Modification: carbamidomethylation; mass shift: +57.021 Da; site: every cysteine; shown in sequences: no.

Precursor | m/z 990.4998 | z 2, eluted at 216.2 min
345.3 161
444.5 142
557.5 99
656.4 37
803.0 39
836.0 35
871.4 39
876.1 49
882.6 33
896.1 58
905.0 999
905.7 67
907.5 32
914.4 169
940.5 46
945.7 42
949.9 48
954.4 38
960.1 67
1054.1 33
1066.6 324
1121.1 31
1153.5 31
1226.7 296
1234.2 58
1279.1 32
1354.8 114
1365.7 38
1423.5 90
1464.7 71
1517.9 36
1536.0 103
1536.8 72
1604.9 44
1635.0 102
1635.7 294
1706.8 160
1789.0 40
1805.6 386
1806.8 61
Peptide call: [Carbamyl]-QGFSYQCPQGQVIVAVR
Confidence: high
Other possibilities: n/a
Formula: C86H134N26O26S
Precursor mass error: +8.4 ppm
Cleavages seen: 12 of 16
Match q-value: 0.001
Protein: Dermatopontin (DPT, Q07507)
Species: Homo sapiens
Neutral mass: 1978.985 Da
Order not shown by the fragments: G2-F3, P8-Q11
Annotated peaks: 345.3 y3, 444.5 y4, 557.5 y5, 656.4 y6, 803.0 y14++, 905.0 y16++, 914.4 b7, 1066.6 y10, 1226.7 y11, 1354.8 y12, 1423.5 b12, 1517.9 y13, 1604.9 y14, 1635.7 b14, 1706.8 b15, 1789.0 b16-NH3, 1805.6 b16, 1806.8 b16 iso1

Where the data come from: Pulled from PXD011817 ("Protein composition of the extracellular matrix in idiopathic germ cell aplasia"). The sample material stems from Homo sapiens. Conditions of this sample: material: testis decellularized extracellular matrix; clinical group: idiopathic non-obstructive azoospermia; extract: urea/thiourea/CHAPS/Zwittergent solubilized ECM proteins, tryptic FASP digest. Cleavage enzyme: trypsin. Spectra were acquired on LTQ Orbitrap. Fragment tolerance: 0.5 m/z.